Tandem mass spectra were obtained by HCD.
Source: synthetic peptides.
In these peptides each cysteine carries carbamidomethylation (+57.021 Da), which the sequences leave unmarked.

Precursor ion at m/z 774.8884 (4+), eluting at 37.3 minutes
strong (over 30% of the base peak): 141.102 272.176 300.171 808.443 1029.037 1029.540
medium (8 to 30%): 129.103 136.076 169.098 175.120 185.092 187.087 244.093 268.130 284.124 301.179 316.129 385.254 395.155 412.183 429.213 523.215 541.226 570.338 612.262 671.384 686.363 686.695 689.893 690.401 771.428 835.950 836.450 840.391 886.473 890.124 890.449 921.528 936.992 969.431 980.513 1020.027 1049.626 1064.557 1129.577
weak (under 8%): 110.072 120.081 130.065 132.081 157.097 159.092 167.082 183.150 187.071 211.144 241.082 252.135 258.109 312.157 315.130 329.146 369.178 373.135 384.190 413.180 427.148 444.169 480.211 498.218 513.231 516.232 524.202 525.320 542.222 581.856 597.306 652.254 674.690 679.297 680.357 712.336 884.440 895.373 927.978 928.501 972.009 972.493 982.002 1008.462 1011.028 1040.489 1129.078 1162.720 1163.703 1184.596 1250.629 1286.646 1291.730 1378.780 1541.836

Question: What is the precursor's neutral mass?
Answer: Evaluating 4 × (m/z − 1.00728) gives 3095.524 Da.

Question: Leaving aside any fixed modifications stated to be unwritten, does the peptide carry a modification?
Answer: No, none to report.

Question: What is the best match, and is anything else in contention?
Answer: LWEPADQEAPSTTEYSEIKIHTGQPLR
Conf.: high

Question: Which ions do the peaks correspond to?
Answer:
110.072  imm H
136.076  imm Y
141.102  int PA-CO
157.097  int PS-CO
159.092  imm W
167.082  int PS-H2O
169.098  int PA
175.120  y1+
183.150  int PL-CO
185.092  int PS
187.071  int AD
211.144  int PL
244.093  int DQ
258.109  int QE
272.176  a2+
284.124  int PAD
300.171  b2+
315.130  int ADQ
316.129  int WE
329.146  int QEA
373.135  int DQE
384.190  int TGQP
385.254  y3+
412.183  int PADQ
413.180  int WEP
429.213  b3+
516.232  int PSTTE
525.320  y9++
541.226  int PADQE
570.338  y5+
581.856  y10++
597.306  b5+
612.262  int PADQEA
671.384  y6+
679.297  int PSTTEY
686.363  y18+++
686.695  y18+++ iso1
689.893  y12++
690.401  y12++ iso1
712.336  b6+
771.428  y13++
808.443  y7+
835.950  y14++
836.450  y14++ iso1
840.391  b7+
886.473  y15++
890.124  y24+++
921.528  y8+
927.978  y16-H2O++
936.992  y16++
969.431  b8+
972.009  y17-NH3++
980.513  y17++
1020.027  y18-H2O++
1029.037  y18++
1029.540  y18++ iso1
1049.626  y9+
1064.557  y19++
1129.078  y20++
1129.577  y20++ iso1
1162.720  y10+
1184.596  y21-NH3++
1250.629  y22++
1378.780  y12+
1541.836  y13+

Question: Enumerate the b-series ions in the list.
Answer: b2, b3, b5, b6, b7 and b8.